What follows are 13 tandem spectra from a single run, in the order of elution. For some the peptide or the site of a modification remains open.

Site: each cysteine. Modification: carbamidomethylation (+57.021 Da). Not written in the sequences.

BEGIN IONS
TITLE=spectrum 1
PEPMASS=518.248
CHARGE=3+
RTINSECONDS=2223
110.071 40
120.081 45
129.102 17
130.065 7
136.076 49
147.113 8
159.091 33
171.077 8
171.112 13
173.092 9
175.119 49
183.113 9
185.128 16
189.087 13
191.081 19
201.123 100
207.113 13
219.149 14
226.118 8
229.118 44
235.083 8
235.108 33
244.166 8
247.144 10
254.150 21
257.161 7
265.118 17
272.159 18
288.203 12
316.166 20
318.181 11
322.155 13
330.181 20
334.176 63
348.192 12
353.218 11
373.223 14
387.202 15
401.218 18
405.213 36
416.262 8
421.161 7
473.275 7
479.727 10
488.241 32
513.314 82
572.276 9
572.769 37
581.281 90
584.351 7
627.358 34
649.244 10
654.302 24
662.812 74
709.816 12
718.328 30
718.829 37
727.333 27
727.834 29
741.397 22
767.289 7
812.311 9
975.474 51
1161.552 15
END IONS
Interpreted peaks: 110.071 is imm. H, 136.076 is imm. Y, 159.091 is imm. W, 175.119 is y1, 201.123 is a2, 226.118 is int PQ, 229.118 is b2, 235.083 is int D[-18.0106]H, 257.161 is y4^2+, 288.203 is y2, 416.262 is y3, 421.161 is int WD[-18.0106]H, 479.727 is y8-NH3^2+, 488.241 is y8^2+, 513.314 is y4, 572.276 is y9-H2O^2+, 572.769 is y9-NH3^2+, 581.281 is y9^2+, 627.358 is y5, 654.302 is y10-NH3^2+, 662.812 is y10^2+, 718.328 is y11-H2O^2+, 718.829 is y11-H2O^2+ isotope, 727.333 is y11^2+, 727.834 is y11^2+ isotope, 741.397 is y6, 975.474 is y8, 1161.552 is y9
First choice: VEYWD[-18.0106]HNNPQIR (0.90)
Mods: dehydration on D5; Chemical formula: C70H97N21O20; Calculated mass: 1551.7219 Da; Bond coverage: 10 of 11

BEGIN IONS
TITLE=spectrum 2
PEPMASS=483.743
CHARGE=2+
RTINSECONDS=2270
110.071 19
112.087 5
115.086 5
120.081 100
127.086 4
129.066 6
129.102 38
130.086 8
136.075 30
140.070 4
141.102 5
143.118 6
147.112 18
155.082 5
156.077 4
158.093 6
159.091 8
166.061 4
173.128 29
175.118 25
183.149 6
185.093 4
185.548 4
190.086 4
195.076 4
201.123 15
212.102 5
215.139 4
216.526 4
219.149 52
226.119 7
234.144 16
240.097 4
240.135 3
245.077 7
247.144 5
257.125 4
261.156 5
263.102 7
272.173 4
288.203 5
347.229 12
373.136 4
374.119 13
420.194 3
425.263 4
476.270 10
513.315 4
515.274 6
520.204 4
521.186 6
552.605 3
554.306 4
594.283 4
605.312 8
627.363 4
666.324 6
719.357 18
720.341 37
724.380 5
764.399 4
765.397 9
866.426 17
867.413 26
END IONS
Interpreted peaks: 120.081 is imm. F, 129.102 is y1-H2O, 130.086 is y1-NH3, 147.112 is y1, 173.128 is int IS-CO, 201.123 is int IS, 219.149 is a2, 234.144 is y2, 245.077 is int DQ[+0.9840], 247.144 is b2, 263.102 is int FD, 347.229 is y3, 374.119 is int DQ[+0.9840]E, 476.270 is y4, 521.186 is int FDQ[+0.9840]E, 605.312 is y5, 720.341 is y6, 867.413 is y7
First choice: VFDQ[+0.9840]EISK (0.99)
Mods: deamidation on Q4; Chemical formula: C43H67N9O16; Calculated mass: 965.4706 Da; Bond coverage: 7 of 7

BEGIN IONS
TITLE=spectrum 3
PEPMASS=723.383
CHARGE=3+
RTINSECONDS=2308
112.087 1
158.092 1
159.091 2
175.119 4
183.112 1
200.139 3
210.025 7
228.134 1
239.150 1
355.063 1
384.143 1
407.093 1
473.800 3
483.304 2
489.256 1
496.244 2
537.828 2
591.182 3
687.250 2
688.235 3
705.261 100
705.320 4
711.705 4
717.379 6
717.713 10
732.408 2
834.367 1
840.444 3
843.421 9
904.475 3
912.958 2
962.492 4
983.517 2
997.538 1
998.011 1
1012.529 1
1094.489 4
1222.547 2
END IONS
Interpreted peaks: 112.087 is imm. R-NH3, 158.092 is y1-NH3, 159.091 is imm. W, 175.119 is y1, 200.139 is a2, 228.134 is b2, 473.800 is b8^2+, 483.304 is b4, 489.256 is y3, 537.828 is b9^2+, 717.379 is precursor-H2O^3+, 717.713 is precursor-NH3^3+, 732.408 is b12^2+, 834.367 is y6, 840.444 is b14^2+, 843.421 is y13^2+, 904.475 is b15^2+, 912.958 is y14-NH3^2+, 962.492 is y15-NH3^2+, 1094.489 is y8, 1222.547 is y9
First choice: QVVRPPLRQPYESEQWR (0.99)
Mods: none; Chemical formula: C97H150N30O27; Calculated mass: 2167.1287 Da; Bond coverage: 9 of 16; Specificity: one end was not made by the enzyme

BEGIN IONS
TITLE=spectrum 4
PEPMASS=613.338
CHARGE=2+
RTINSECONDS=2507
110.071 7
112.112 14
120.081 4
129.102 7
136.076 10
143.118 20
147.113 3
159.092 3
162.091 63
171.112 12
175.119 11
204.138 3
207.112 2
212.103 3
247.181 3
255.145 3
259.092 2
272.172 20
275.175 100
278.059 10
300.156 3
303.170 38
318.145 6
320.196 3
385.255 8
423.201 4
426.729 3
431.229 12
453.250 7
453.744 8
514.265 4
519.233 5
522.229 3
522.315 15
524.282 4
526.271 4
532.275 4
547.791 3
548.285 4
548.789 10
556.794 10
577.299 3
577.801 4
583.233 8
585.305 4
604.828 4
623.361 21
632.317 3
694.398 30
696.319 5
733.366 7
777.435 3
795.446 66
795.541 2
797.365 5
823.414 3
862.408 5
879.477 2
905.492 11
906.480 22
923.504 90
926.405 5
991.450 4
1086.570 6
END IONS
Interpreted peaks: 110.071 is imm. H, 112.112 is a1, 136.076 is imm. Y, 175.119 is y1, 255.145 is y2-NH3, 272.172 is y2, 275.175 is a2, 303.170 is b2, 385.255 is y3, 431.229 is b3, 453.250 is y8-H2O^2+, 453.744 is y8-NH3^2+, 514.265 is b4-H2O, 522.315 is y4, 532.275 is b4, 585.305 is b5-H2O, 604.828 is precursor-NH3^2+, 623.361 is y5, 694.398 is y6, 777.435 is y7-H2O, 795.446 is y7, 823.414 is b7-H2O, 905.492 is y8-H2O, 906.480 is y8-NH3, 923.504 is y8, 1086.570 is y9
First choice: [+26.0157]-IYQTATHLPR (0.75)

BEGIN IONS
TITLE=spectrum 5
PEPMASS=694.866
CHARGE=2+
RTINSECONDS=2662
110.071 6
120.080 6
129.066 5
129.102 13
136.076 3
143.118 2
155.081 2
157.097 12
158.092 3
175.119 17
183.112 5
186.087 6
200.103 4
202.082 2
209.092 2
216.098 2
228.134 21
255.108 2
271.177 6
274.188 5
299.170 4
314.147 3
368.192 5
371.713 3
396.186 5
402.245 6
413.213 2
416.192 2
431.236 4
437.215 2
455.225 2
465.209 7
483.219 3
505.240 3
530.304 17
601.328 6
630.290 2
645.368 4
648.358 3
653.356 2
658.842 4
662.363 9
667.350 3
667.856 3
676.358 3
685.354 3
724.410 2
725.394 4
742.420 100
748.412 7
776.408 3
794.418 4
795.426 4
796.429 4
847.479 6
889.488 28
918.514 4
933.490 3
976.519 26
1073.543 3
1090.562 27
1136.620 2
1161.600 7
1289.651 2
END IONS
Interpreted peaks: 120.080 is imm. F, 129.066 is int GA, 129.102 is a2, 157.097 is b2, 158.092 is y1-NH3, 175.119 is y1, 186.087 is int AN, 200.103 is int GAA, 202.082 is int NS, 228.134 is b3, 271.177 is a4, 299.170 is b4, 314.147 is int GAAN, 371.713 is y7^2+, 396.186 is b5-NH3, 413.213 is b5, 431.236 is y4, 483.219 is b6-NH3, 630.290 is b7-NH3, 645.368 is y6, 724.410 is y7-H2O, 725.394 is y7-NH3, 742.420 is y7, 889.488 is y8, 976.519 is y9, 1073.543 is y10-NH3, 1090.562 is y10, 1161.600 is y11, 1289.651 is y13
First choice: VGAANSFPTLNAAR (0.99)
Mods: none; Chemical formula: C60H97N19O19; Calculated mass: 1387.7208 Da; Bond coverage: 10 of 13; Specificity: one end was not made by the enzyme

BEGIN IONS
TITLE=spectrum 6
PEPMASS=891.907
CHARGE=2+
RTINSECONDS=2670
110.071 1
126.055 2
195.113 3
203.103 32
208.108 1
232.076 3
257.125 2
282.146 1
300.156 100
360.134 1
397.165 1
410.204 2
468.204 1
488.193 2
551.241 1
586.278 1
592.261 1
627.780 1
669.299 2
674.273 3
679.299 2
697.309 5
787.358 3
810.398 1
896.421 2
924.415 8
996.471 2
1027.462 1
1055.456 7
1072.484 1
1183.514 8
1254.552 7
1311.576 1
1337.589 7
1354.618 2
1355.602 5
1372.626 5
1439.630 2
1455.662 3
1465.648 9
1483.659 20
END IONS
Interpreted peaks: 110.071 is imm. H, 195.113 is int PP, 203.103 is y2, 232.076 is b2, 257.125 is int QQ, 282.146 is y3-H2O, 300.156 is y3, 360.134 is b3, 397.165 is int HMQ, 410.204 is y4-H2O, 468.204 is int HMQA, 488.193 is b4, 592.261 is b9^2+, 627.780 is b10^2+, 669.299 is b11-H2O^2+, 674.273 is b5, 787.358 is b6, 896.421 is a7, 924.415 is b7, 1027.462 is a8, 1055.456 is b8, 1183.514 is b9, 1254.552 is b10, 1337.589 is b11-H2O, 1355.602 is b11, 1455.662 is a12, 1465.648 is b12-H2O, 1483.659 is b12
First choice: ACQQWIHMQATQPPS (0.99)
Mods: only the fixed ones; Chemical formula: C76H115N23O23S2; Calculated mass: 1781.7978 Da; Bond coverage: 12 of 14; Specificity: one end was not made by the enzyme

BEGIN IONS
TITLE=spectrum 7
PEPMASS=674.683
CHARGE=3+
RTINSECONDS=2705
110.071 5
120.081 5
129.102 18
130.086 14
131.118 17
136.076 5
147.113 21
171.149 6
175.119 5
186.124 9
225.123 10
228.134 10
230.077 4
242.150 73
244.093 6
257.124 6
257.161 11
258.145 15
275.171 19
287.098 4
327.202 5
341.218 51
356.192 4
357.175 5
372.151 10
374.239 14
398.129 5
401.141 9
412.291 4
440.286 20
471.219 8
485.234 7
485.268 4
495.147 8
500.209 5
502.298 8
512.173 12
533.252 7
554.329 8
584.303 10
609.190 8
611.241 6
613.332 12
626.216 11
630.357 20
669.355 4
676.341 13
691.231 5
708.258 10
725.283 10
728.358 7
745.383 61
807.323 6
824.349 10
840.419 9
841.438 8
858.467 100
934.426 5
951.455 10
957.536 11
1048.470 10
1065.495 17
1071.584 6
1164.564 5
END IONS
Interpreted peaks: 129.102 is y1-H2O, 130.086 is y1-NH3, 147.113 is y1, 225.123 is b2-NH3, 228.134 is int QV, 230.077 is int ND, 242.150 is b2, 244.093 is int DQ, 257.124 is int QQ, 257.161 is y2-H2O, 258.145 is y2-NH3, 275.171 is y2, 287.098 is int DNG, 327.202 is int QVV, 341.218 is b3, 356.192 is int QQV, 357.175 is int LDQ, 372.151 is int DQQ, 374.239 is y3, 398.129 is int DNGQ[-17.0265], 401.141 is int NDNG, 412.291 is a4, 440.286 is b4, 471.219 is int DQQV, 485.234 is int LDQQ, 485.268 is y4-NH3, 502.298 is y4, 554.329 is b5, 613.332 is y5-NH3, 630.357 is y5, 669.355 is b6, 728.358 is y6-NH3, 745.383 is y6, 840.419 is b8, 841.438 is y7-NH3, 858.467 is y7, 934.426 is b9-NH3, 951.455 is b9, 957.536 is y8, 1048.470 is b10-NH3, 1065.495 is b10, 1071.584 is y9, 1164.564 is b11
First choice: IQVVNDNGQ[-17.0265]NVLDQQVQK (0.55); alternatively IQVVNDN[-17.0265]GQNVLDQQVQK (0.15)

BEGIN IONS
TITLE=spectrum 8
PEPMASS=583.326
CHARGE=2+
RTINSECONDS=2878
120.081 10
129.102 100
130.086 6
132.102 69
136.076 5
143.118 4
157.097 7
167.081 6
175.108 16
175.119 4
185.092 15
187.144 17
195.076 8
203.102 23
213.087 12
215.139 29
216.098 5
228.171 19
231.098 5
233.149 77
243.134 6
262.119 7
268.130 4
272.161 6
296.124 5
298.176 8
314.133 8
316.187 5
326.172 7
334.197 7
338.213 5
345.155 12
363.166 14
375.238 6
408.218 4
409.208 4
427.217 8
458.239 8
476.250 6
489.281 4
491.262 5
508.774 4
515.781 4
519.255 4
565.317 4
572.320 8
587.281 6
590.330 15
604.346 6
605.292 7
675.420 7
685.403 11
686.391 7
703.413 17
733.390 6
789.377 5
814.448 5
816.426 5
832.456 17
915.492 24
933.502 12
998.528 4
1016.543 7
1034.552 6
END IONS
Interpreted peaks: 120.081 is imm. F, 132.102 is y1, 175.108 is int TT-CO, 185.092 is int TT-H2O, 203.102 is int TT, 213.087 is int ET-H2O, 215.139 is y2-H2O, 216.098 is int NT, 228.171 is b2, 231.098 is int ET, 233.149 is y2, 243.134 is int IE, 262.119 is int FN, 316.187 is y3-H2O, 334.197 is y3, 345.155 is int FNT-H2O, 363.166 is int FNT, 375.238 is b3, 408.218 is b7-NH3^2+, 476.250 is int FNTI, 489.281 is b4, 491.262 is int KFNT, 508.774 is b9-H2O^2+, 572.320 is b5-H2O, 590.330 is b5, 675.420 is a6, 685.403 is b6-H2O, 686.391 is b6-NH3, 703.413 is b6, 814.448 is b7-H2O, 832.456 is b7, 915.492 is b8-H2O, 933.502 is b8, 1016.543 is b9-H2O, 1034.552 is b9
First choice: VKFNTIETTL (0.98)
Mods: none; Chemical formula: C53H88N12O17; Calculated mass: 1164.6390 Da; Bond coverage: 8 of 9; Specificity: one end was not made by the enzyme

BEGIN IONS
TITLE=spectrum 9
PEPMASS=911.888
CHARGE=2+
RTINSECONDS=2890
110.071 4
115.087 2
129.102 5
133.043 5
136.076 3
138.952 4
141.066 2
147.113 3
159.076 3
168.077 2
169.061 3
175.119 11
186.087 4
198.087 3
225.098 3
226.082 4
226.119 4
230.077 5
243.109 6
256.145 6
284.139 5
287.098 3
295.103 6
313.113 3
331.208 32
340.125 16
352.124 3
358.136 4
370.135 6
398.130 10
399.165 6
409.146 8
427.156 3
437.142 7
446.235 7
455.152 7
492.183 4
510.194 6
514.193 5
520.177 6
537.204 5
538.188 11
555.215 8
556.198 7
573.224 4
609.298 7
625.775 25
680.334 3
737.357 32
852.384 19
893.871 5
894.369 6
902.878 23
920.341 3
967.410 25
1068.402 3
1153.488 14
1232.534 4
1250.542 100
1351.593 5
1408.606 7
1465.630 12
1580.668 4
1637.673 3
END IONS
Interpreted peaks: 136.076 is imm. Y, 141.066 is int GT-H2O, 159.076 is int GT, 168.077 is b2-H2O, 169.061 is b2-NH3, 175.119 is y1, 186.087 is b2, 225.098 is b3-H2O, 226.082 is b3-NH3, 230.077 is int GGN[+0.9840], 243.109 is b3, 256.145 is int PW-CO, 284.139 is int PW, 287.098 is int GGN[+0.9840]G, 331.208 is y3, 340.125 is b4-H2O, 358.136 is b4, 398.130 is b5-NH3, 399.165 is int PWD, 446.235 is y4, 455.152 is b6-NH3, 514.193 is int PWDD, 555.215 is b7-H2O, 556.198 is b7-NH3, 573.224 is b7, 609.298 is y5, 625.775 is y11^2+, 680.334 is y6, 737.357 is y7, 852.384 is y8, 902.878 is precursor-H2O^2+, 967.410 is y9, 1068.402 is b11-H2O, 1153.488 is y10, 1232.534 is y11-H2O, 1250.542 is y11, 1351.593 is y12, 1408.606 is y13, 1465.630 is y14, 1580.668 is y15, 1637.673 is y16
First choice: QGGN[+0.9840]GGTPWDDGAYDGVR (0.99)
Mods: deamidation on N4; Chemical formula: C76H107N23O30; Calculated mass: 1821.7554 Da; Bond coverage: 15 of 17

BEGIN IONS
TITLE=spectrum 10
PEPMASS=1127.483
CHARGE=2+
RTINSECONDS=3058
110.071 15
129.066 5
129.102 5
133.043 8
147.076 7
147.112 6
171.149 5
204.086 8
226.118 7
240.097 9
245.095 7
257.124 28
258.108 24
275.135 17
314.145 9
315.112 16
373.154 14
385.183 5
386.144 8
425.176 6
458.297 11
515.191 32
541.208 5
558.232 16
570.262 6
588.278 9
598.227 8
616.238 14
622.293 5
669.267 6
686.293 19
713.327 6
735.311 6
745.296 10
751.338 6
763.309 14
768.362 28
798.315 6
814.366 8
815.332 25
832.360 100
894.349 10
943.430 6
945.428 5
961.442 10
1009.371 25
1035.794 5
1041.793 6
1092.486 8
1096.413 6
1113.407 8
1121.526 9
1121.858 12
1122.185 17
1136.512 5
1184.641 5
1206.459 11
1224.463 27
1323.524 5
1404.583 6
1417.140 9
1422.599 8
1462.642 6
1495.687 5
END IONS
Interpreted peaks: 129.066 is y1-H2O, 133.043 is imm. C(cam), 147.076 is y1, 171.149 is a2, 257.124 is y2-H2O, 258.108 is y2-NH3, 275.135 is y2, 314.145 is int QGQ, 315.112 is int PGC, 373.154 is int QPM[+15.9949], 385.183 is y3-H2O, 515.191 is int PGCAE, 558.232 is int PM[+15.9949]QGQ, 588.278 is y5, 616.238 is int PGCAET, 686.293 is int PM[+15.9949]QGQQ, 713.327 is b7, 735.311 is y6, 768.362 is y7-CH4SO, 814.366 is b8, 815.332 is y7-NH3, 832.360 is y7, 943.430 is b9-H2O, 961.442 is b9, 1092.486 is b10, 1404.583 is b13-H2O, 1422.599 is b13
First choice: VVPGCAETFMDSQPM[+15.9949]QGQQQ (0.85)
Mods: oxidation on M15; Chemical formula: C92H144N26O34S3; Calculated mass: 2252.9500 Da; Bond coverage: 9 of 19; Specificity: one end was not made by the enzyme

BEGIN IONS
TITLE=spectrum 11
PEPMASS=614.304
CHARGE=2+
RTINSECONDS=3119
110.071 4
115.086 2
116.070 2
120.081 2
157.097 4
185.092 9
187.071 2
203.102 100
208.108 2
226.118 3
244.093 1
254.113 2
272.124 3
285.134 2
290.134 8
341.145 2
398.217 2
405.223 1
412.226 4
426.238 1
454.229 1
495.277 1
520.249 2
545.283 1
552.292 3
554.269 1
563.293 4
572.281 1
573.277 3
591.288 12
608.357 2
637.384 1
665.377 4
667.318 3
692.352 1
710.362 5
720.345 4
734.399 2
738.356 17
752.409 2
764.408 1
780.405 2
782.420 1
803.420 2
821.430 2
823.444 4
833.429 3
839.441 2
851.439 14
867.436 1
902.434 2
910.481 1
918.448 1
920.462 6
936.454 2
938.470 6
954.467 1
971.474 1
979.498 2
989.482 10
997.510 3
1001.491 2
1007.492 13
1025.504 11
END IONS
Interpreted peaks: 116.070 is y1, 185.092 is y2-H2O, 203.102 is y2, 272.124 is y3-H2O, 290.134 is y3, 910.481 is a8, 918.448 is y8, 920.462 is b8-H2O, 938.470 is b8, 997.510 is a9, 1007.492 is b9-H2O, 1025.504 is b9
First choice: VE[-18.0106]VDPRM[+15.9949]ISSP (0.65); alternatively VEVD[-18.0106]PRM[+15.9949]ISSP (0.15); alternatively VE[-18.0106]VDP[+15.9949]RMISSP (0.10)

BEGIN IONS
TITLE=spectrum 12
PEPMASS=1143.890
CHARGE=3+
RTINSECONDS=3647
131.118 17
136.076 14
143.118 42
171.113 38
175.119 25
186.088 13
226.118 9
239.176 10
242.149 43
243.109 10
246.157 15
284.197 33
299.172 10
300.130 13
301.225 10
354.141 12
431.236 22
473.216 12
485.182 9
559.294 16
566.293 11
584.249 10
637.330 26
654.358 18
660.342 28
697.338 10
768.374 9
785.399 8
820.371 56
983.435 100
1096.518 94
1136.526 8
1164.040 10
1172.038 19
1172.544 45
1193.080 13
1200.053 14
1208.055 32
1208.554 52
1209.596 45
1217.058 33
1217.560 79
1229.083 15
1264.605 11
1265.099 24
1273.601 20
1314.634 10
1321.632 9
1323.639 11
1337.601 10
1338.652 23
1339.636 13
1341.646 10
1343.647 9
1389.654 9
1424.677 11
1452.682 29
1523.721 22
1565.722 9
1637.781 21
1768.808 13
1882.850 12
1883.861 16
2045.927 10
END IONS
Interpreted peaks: 136.076 is imm. Y, 143.118 is a2, 171.113 is b2, 175.119 is y1, 186.088 is int QG, 242.149 is int LQ, 243.109 is int GNA, 246.157 is y2, 284.197 is b3, 299.172 is int LQG, 300.130 is int QGN, 431.236 is y4, 559.294 is y5, 566.293 is b6-NH3, 637.330 is b7-NH3, 654.358 is b7, 660.342 is y6, 768.374 is b8-NH3, 785.399 is b8, 820.371 is y7, 983.435 is y8, 1096.518 is y9, 1208.055 is y19-H2O^2+, 1208.554 is y19-NH3^2+, 1209.596 is y10, 1217.058 is y19^2+, 1217.560 is y19^2+ isotope, 1264.605 is y20-H2O^2+, 1265.099 is y20-NH3^2+, 1273.601 is y20^2+, 1314.634 is y21-NH3^2+, 1321.632 is y11-NH3, 1338.652 is y11, 1452.682 is y12, 1523.721 is y13, 1637.781 is y14, 1768.808 is y15, 1882.850 is y16, 1883.861 is y16 isotope, 2045.927 is y17
First choice: GILQGNAMVLPK[+162.0528]YNMNANEILYCTQGQAR (0.85)
Mods: a hexose on K12; Chemical formula: C146H237N41O48S3; Calculated mass: 3428.6527 Da; Bond coverage: 22 of 28

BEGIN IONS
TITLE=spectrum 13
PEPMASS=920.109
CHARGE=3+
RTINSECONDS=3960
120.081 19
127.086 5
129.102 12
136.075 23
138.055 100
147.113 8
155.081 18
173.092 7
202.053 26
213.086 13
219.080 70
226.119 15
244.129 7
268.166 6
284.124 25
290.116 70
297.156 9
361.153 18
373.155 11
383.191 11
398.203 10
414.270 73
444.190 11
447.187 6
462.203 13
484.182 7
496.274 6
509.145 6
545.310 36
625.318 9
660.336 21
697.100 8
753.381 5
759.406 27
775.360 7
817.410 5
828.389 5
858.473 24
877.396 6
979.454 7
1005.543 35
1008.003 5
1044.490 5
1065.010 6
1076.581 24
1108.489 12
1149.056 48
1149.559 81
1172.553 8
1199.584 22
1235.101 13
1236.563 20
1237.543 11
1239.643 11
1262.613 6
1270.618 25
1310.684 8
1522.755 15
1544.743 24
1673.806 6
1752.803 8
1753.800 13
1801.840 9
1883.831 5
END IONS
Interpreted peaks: 120.081 is imm. F, 129.102 is y1-H2O, 136.075 is imm. Y, 147.113 is y1, 155.081 is b2-CH4SO, 173.092 is int AT, 213.086 is int PD, 219.080 is b2, 226.119 is b3-CH4SO, 244.129 is int AAT, 268.166 is int PGI, 284.124 is int PDA, 290.116 is b3, 297.156 is b4-CH4SO, 361.153 is b4, 398.203 is b5-CH4SO, 414.270 is y4, 444.190 is b5-H2O, 447.187 is int PDAY, 462.203 is b5, 545.310 is y5, 660.336 is y6, 759.406 is y7, 858.473 is y8, 979.454 is b10, 1005.543 is y9, 1044.490 is b11-CH4SO, 1065.010 is y19^2+, 1076.581 is y10, 1108.489 is b11, 1149.056 is y21^2+, 1149.559 is y21^2+ isotope, 1172.553 is b12-CH4SO, 1199.584 is y22^2+, 1235.101 is y23^2+, 1236.563 is b12, 1239.643 is y11, 1270.618 is y24^2+, 1310.684 is y12, 1522.755 is y14
First choice: AM[+15.9949]AATPADVIEQPDAYAFVVDMPGIK, carrying a sodium ion in place of a proton (+21.982 Da) at an undetermined site (0.90)

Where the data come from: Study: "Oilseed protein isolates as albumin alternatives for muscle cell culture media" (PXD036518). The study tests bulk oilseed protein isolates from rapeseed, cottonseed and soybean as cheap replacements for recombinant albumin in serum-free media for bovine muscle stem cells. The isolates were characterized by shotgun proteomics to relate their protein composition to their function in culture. Experimental condition: organism: Brassica napus; material: rapeseed protein isolate; extract: alkaline extraction, acid precipitation, soluble at pH 7.2, ultrafiltration 3 kDa. The digesting enzyme was trypsin. Spectra were recorded on Orbitrap Exploris 480 using HCD fragmentation.